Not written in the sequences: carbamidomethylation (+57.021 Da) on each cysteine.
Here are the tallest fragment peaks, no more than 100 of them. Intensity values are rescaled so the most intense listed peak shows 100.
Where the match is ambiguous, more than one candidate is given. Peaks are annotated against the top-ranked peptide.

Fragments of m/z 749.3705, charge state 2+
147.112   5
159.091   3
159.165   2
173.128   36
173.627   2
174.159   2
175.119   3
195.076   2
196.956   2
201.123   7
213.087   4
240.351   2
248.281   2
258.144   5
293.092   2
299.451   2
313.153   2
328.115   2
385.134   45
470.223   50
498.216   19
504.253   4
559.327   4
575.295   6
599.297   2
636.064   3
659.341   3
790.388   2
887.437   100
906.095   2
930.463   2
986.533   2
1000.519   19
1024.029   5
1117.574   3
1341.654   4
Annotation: 147.112 (y1) | 504.253 (y4) | 575.295 (y5) | 790.388 (y7) | 887.437 (y8) | 1000.519 (y9) | 213.087 (b2) | 328.115 (b3) | 385.134 (b4) | 498.216 (b5) | 195.076 (b2-H2O) | 470.223 (a5) | 313.153 (PSQ internal) | 159.091 (Imm-W)
Possible peptides:
1. [Gln->pyro-Glu]-QTDGIIPSQAGWNK - high
Error: +0.3 ppm
Bond coverage: 9 of 13
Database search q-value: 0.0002
Protein's organism: Caenorhabditis elegans
Measured neutral mass: 1496.726 Da

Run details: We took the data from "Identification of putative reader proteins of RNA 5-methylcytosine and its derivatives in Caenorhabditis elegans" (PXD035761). Organism of origin: Caenorhabditis elegans. Recorded for this sample: material: whole worm lysate, RNA bait pulldown; time: gravid adult; medium: NGM plates with E. coli HB101. The sample was digested using trypsin. Spectra were acquired on Q Exactive. Note that fragments of known charge are reported as if singly charged.